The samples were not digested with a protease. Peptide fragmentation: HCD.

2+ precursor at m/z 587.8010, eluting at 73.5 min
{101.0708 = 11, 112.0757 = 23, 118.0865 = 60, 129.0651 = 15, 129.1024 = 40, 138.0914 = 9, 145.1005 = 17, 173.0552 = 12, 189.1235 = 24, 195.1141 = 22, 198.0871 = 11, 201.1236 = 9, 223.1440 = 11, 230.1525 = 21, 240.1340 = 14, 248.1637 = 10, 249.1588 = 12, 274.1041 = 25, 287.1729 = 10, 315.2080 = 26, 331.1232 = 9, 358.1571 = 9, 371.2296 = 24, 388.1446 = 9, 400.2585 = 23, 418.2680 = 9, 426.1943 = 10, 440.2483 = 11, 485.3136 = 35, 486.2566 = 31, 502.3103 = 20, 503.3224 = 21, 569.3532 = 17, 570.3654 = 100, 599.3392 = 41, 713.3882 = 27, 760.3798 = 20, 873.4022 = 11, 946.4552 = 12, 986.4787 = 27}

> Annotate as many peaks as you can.
118.09 y1, 189.12 y2, 371.23 b3, 486.26 b4, 599.34 b5, 713.39 b6, 986.48 b9, 240.13 b2-H2O, 230.15 a2, 274.10 int. TDG, 331.12 int. NTD, 388.14 int. NTDG

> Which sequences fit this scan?
KELDINTDGAV
Estimated confidence: 99%
Next best: none found